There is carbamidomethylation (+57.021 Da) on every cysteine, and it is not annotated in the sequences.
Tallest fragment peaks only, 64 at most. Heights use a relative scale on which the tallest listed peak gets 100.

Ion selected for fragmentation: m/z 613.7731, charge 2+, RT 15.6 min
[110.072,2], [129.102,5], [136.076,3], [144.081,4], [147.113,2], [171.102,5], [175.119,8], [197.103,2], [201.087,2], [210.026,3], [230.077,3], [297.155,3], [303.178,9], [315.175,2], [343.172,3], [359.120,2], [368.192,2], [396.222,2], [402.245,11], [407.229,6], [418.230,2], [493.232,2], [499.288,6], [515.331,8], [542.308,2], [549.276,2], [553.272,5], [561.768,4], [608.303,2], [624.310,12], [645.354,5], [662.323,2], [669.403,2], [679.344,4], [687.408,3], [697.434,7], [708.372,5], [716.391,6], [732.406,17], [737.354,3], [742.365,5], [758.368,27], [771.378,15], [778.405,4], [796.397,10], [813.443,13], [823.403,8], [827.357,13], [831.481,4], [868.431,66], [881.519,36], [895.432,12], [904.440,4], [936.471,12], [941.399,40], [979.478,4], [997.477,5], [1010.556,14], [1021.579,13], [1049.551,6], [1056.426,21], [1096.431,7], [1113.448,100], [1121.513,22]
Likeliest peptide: NDEPFAYQSR (prob. 98%)
Modifications: none | Molecular formula: C53H75N15O19 | Precursor mass error: -3.8 ppm | Bonds covered: 6 of 9 | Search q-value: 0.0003 | From protein: TNase-like domain-containing protein (PPAR00522_LOCUS2968, A0A7S0YB02) | Residues: 53-62 | Stretches of unproven order: N1-D2, Y7-S9
Peak annotations:
[110.072,2] (none), [129.102,5] (none), [136.076,3] (imm. Y), [144.081,4] (none), [147.113,2] (none), [171.102,5] (none), [175.119,8] (y1), [197.103,2] (none), [201.087,2] (none), [210.026,3] (none), [230.077,3] (b2), [297.155,3] (none), [303.178,9] (none), [315.175,2] (none), [343.172,3] (none), [359.120,2] (b3), [368.192,2] (none), [396.222,2] (none), [402.245,11] (none), [407.229,6] (none), [418.230,2] (none), [493.232,2] (none), [499.288,6] (none), [515.331,8] (none), [542.308,2] (none), [549.276,2] (none), [553.272,5] (y4), [561.768,4] (none), [608.303,2] (none), [624.310,12] (y5), [645.354,5] (none), [662.323,2] (none), [669.403,2] (none), [679.344,4] (none), [687.408,3] (none), [697.434,7] (none), [708.372,5] (none), [716.391,6] (none), [732.406,17] (none), [737.354,3] (none), [742.365,5] (none), [758.368,27] (none), [771.378,15] (y6), [778.405,4] (none), [796.397,10] (none), [813.443,13] (none), [823.403,8] (none), [827.357,13] (none), [831.481,4] (none), [868.431,66] (y7), [881.519,36] (none), [895.432,12] (none), [904.440,4] (none), [936.471,12] (none), [941.399,40] (none), [979.478,4] (none), [997.477,5] (y8), [1010.556,14] (none), [1021.579,13] (none), [1049.551,6] (none), [1056.426,21] (none), [1096.431,7] (none), [1113.448,100] (none), [1121.513,22] (none)

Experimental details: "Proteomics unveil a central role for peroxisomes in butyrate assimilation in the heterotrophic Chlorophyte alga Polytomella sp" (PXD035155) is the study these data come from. Organism(s): Polytomella sp. SAG 198.80. The study asks which metabolic pathways let the non-photosynthetic green alga Polytomella sp. assimilate butyrate, a volatile fatty acid found in dark fermentation effluents. Cells were grown on acetate or butyrate at 1 gC/L, sampled in exponential phase and compared by label-free quantitative proteomics, with three biological replicates per carbon source. Recorded for this sample: strain: SAG 198.80; material: cells; medium: HAP medium with acetate (1 gC/L); time: exponential growth phase. Proteolysis: trypsin. These spectra were measured on Q Exactive HF.